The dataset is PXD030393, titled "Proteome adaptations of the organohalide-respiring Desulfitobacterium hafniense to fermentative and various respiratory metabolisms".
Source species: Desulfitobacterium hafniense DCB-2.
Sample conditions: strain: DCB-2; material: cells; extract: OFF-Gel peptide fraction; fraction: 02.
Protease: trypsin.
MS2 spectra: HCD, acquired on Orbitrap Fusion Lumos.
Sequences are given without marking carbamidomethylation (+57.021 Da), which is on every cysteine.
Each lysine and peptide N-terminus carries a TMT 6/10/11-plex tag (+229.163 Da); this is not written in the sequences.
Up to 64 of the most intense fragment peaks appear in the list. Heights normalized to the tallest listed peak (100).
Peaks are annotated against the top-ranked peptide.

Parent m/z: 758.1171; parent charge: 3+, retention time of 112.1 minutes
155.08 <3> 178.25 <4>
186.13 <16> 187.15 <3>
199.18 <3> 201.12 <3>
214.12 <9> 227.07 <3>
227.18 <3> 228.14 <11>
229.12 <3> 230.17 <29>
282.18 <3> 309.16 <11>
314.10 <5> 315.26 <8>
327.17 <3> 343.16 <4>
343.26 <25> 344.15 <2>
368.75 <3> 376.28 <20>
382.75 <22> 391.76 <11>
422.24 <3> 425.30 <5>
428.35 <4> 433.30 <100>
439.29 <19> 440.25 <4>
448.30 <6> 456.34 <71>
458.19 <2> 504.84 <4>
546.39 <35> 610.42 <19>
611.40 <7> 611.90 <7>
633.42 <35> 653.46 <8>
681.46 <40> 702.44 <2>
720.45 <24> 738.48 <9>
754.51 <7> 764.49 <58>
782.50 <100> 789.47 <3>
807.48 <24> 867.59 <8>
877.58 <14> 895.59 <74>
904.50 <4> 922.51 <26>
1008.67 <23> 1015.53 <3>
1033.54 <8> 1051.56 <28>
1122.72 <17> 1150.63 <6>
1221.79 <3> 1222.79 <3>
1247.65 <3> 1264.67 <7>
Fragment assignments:
mz,ion
376.28,y1 +K
433.30,y2 +G
546.39,y3 +L
633.42,y4 +S
720.45,y5 +S
807.48,y6 +S
922.51,y7 +D
1051.56,y8 +E
1150.63,y9 +V
1264.67,y10 +N
343.26,b1 +I
456.34,b2 +L
610.42,b4 +PG
681.46,b5 +A
782.50,b6 +T
895.59,b7 +L
1008.67,b8 +I
1122.72,b9 +N
1221.79,b10 +V
702.44,y5-H2O
789.47,y6-H2O
904.50,y7-H2O
1033.54,y8-H2O
1247.65,y10-NH3
764.49,b6-H2O
877.58,b7-H2O
315.26,a1
428.35,a2
653.46,a5
754.51,a6
867.59,a7
155.08,int(PG)
186.13,int(NV-CO)
199.18,int(LI-CO)
201.12,int(SL)
214.12,int(NV)
227.18,int(LI)
228.14,int(IN)
229.12,int(VE)
327.17,int(PGAT)
343.16,int(NVE)
344.15,int(VED)
440.25,int(PGATL)
458.19,int(NVED)
230.17,cleaved tag
1222.79,b10 isotope
Interpretation: ILPGATLINVEDSSSLGK
Confidence: firm
Lower-ranked matches: nothing close
Modified residues: only the fixed ones | Theoretical neutral mass: 2271.3092 Da | Precursor mass error: +8.9 ppm | Explained intensity: 88% | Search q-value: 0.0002 | Precursor neutral mass: 2271.329 Da